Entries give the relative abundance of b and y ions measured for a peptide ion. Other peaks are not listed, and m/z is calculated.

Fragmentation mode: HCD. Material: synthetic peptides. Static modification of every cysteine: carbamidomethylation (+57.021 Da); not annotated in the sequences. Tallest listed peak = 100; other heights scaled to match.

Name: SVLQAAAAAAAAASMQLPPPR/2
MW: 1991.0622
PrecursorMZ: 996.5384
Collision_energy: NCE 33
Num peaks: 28
175.119 10 y1
187.108 8 b2
272.172 4 y2
300.192 6 b3
369.224 11 y3
428.250 5 b4
466.277 100 y4
499.287 9 b5
570.325 11 b6
579.361 9 y5
641.362 12 b7
707.420 6 y6
712.399 10 b8
783.436 12 b9
838.460 12 y7
854.473 10 b10
925.492 28 y8
925.510 28 b11
996.530 38 y9
1067.567 42 y10
1067.584 42 b13
1138.604 44 y11
1209.641 67 y12
1280.678 57 y13
1351.715 47 y14
1422.752 33 y15
1493.789 24 y16
1564.826 18 y17

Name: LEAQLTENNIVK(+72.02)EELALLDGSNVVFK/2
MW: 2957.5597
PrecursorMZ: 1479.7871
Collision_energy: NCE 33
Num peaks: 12
147.113 24 y1
243.134 82 b2
294.181 26 y2
314.171 25 b3
393.250 37 y3
442.230 42 b4
750.414 100 y7
865.441 50 y8
978.525 40 y9
1013.490 31 b9
1091.609 61 y10
1162.647 59 y11

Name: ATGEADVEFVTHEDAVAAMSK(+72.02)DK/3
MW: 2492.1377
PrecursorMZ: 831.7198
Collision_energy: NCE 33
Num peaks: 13
147.113 100 y1
173.092 20 b2
230.114 23 b3
262.140 18 y2
359.156 20 b4
549.288 15 y4
680.328 23 y5
751.365 29 y6
822.403 26 y7
992.508 18 y9
1107.535 16 y10
1236.578 29 y11
1474.684 18 y13

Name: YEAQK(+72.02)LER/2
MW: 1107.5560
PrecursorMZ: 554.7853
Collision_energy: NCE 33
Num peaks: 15
175.119 18 y1
293.113 34 b2
304.162 9 y2
309.184 1 y4^2+
364.150 5 b3
373.214 2 y5^2+
403.208 1 b6^2+
408.732 2 y6^2+
417.246 14 y3
492.209 1 b4
617.362 26 y4
692.325 1 b5
745.420 18 y5
816.457 100 y6
945.500 29 y7

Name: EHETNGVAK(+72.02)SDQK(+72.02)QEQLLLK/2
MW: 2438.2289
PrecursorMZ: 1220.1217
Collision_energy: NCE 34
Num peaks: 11
147.113 32 y1
260.197 19 y2
267.109 100 b2
373.281 20 y3
396.151 76 b3
486.365 21 y4
497.199 11 b4
614.424 11 y5
668.263 21 b6
767.332 33 b7
1038.485 17 b9